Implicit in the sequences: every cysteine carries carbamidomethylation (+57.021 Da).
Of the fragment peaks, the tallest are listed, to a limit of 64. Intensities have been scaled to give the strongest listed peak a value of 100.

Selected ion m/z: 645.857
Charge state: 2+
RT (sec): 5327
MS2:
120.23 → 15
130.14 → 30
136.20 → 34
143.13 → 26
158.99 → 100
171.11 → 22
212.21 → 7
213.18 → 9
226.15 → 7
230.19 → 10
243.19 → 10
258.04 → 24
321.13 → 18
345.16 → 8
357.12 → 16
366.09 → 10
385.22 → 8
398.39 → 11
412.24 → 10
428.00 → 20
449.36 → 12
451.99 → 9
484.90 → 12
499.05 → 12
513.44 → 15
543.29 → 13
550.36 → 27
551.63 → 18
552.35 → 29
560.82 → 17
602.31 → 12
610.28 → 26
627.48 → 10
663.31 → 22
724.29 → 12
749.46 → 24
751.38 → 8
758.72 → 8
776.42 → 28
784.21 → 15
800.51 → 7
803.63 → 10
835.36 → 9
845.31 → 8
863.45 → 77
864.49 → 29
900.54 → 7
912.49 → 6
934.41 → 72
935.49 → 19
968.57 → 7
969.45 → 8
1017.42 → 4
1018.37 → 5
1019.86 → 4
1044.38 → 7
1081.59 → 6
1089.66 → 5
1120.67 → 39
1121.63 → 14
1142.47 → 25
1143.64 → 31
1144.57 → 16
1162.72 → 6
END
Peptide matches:
1. AVWASLLTQSSK - very strong, 99%
PTMs: none | Cleavages seen: 7 of 11 | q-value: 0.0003 | Protein match: UDP-glucose ceramide glucosyltransferase-like 1 (uggt2, E7F6G9) | Order taken from the database: A1-V2, T8-Q9, S10-K12
Ion assignments: 321.13 is y3, 550.36 is y5, 663.31 is y6, 776.42 is y7, 863.45 is y8, 934.41 is y9, 1120.67 is y10, 560.82 is y10++, 171.11 is b2, 357.12 is b3, 130.14 is y1-NH3, 845.31 is y8-H2O, 143.13 is a2, 610.28 is b6-H2O or y11++, 158.99 is Imm-W, 864.49 is y8 isotope, 935.49 is y9 isotope, 1121.63 is y10 isotope

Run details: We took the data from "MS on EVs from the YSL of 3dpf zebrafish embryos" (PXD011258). This sample is of Danio rerio origin. Recorded for this sample: material: extracellular vesicles. Cleavage enzyme: trypsin. For these measurements the instrument was LTQ Orbitrap and fragmentation was done by HCD. The fragment scans are low resolution (about ±0.5 m/z).